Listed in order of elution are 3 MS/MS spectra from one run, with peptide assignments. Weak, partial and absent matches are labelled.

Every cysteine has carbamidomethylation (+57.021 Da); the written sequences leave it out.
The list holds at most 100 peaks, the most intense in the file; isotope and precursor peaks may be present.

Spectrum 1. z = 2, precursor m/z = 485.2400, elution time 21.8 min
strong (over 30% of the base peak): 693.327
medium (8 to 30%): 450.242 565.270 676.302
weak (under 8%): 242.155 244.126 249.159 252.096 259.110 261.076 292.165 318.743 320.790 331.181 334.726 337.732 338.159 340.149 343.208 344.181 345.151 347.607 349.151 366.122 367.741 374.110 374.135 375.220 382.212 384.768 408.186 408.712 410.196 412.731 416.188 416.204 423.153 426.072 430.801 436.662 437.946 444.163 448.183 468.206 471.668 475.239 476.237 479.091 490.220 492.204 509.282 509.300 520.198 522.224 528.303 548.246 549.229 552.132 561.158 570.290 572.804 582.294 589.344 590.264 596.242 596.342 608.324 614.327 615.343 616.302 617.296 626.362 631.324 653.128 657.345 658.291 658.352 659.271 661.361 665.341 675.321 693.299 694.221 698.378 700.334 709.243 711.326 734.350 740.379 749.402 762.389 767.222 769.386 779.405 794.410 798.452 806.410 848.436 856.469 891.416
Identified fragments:
mz,ion
249.159,a2
338.159,y5-H2O++
450.242,y3
476.237,prec-H2O++
548.246,y4-NH3
565.270,y4
675.321,y5-H2O
676.302,y5-NH3
693.327,y5
806.410,y6
Top hit: YIQDFQR
Estimated confidence: 0.80
Precursor neutral mass: 968.465 Da

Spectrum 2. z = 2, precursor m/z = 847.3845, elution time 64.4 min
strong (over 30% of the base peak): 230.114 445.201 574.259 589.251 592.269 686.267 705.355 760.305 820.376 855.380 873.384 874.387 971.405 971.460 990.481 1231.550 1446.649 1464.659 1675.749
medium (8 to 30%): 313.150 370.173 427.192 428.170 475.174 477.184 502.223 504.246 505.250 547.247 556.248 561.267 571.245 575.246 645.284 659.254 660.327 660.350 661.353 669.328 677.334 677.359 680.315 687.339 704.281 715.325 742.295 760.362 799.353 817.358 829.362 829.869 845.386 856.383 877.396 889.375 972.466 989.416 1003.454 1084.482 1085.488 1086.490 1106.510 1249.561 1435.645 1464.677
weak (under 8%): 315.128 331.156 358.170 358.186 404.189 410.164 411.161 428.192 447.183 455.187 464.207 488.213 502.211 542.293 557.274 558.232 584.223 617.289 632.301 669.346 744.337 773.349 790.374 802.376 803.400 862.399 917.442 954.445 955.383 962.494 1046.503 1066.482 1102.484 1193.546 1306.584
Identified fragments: no assignments
Top hit: unassigned
Precursor neutral mass: 1692.754 Da

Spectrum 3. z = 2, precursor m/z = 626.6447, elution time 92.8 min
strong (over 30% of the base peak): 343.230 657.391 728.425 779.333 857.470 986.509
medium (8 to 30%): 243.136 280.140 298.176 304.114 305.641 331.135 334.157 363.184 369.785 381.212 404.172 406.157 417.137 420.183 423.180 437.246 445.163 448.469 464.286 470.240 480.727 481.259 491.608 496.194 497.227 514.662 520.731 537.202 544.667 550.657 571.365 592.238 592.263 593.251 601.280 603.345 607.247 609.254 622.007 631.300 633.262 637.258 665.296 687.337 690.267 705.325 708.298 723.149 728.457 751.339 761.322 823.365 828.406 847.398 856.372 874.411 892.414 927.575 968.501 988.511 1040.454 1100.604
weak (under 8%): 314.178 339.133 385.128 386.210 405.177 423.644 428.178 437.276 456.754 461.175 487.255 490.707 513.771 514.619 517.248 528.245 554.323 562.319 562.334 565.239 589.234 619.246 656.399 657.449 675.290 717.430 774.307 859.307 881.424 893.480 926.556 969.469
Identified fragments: no assignments
Top hit: none found
Precursor neutral mass: 1251.275 Da

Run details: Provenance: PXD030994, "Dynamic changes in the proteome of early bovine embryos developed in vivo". Sample organism: Bos taurus. Digestion was done with trypsin. Measurements were performed with timsTOF Pro as the instrument.